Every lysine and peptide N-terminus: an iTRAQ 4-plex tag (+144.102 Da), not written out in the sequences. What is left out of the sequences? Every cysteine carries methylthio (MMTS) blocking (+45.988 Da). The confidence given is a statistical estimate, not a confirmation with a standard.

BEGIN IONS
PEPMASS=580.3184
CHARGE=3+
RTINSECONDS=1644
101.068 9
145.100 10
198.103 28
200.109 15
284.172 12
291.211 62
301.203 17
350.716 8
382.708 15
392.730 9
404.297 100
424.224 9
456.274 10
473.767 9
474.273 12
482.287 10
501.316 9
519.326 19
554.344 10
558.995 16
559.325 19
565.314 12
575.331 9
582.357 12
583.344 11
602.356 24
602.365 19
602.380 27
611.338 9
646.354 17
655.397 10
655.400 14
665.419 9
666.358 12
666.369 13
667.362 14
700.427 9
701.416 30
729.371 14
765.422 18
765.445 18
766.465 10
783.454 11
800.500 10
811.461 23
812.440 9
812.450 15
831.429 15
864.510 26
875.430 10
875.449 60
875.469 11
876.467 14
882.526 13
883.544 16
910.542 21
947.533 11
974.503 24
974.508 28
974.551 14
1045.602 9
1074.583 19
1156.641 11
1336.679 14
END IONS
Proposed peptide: RPTM(ox)TQVVM(ox)DLK
Reliability: 0.99
Chemical formula: C68[13C]6H131N19[15N]2O22S2; Theoretical neutral mass: 1737.9361 Da; Precursor mass error: -1.6 ppm; Explained intensity: 38%; Bonds covered: 7 of 11; Neutral mass: 1737.933 Da
Fragment matches: 291.211 is y1; 404.297 is y2; 519.326 is y3; 666.358 is y4; 765.422 is y5; 864.510 is y6; 646.354 is b4; 875.449 is b6; 974.508 is b7; 501.316 is y3-H2O; 602.356 is y4-CH4SO; 800.500 is y6-CH4SO; 974.551 is y7-H2O; 482.287 is b3-NH3; 729.371 is b5-H2O

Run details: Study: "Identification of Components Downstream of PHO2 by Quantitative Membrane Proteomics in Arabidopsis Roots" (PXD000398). The sample analysed here came from Arabidopsis thaliana. Experimental condition: material: root; fraction: SCX fraction 48. The proteins underwent trypsin digestion. The measurements were made on TripleTOF 5600.